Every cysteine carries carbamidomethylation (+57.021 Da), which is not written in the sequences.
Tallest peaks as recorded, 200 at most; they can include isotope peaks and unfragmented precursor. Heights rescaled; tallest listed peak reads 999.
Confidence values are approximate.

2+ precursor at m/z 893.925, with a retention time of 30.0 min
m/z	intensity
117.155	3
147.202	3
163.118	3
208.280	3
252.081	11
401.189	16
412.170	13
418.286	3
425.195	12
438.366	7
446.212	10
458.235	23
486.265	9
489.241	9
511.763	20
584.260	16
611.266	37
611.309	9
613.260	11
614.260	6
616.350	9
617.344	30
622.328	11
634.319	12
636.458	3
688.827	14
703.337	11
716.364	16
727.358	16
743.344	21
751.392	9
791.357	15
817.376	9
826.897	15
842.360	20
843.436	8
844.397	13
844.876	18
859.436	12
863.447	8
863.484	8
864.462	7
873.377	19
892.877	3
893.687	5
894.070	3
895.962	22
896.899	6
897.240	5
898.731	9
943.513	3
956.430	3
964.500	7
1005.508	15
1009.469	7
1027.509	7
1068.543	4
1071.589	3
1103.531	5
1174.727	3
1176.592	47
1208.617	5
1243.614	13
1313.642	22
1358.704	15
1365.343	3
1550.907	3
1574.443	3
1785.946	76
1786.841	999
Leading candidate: VADGMHPDTLQFGAEAK (strong, 90%)
Mods: none | Elemental formula: C77H119N21O26S | Share of listed intensity explained: 64% | Bond coverage: 5 of 16 | Taxon: Caulobacter vibrioides | Precursor neutral mass: 1785.835 Da
Peak identities: b8++ 412.170, y5-NH3+ 458.235, b6+ 611.266, y6+ 622.328, y16++ 844.397, y9+ 964.500, y11+ 1176.592, y12+ 1313.642, precursor+ 1786.841

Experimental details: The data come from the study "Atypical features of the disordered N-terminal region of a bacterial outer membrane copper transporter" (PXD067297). Taxonomy: Caulobacter vibrioides NA1000. Sample conditions: strain: NA1000; medium: PYE. Digestion: trypsin. Analysis was carried out on timsTOF Pro.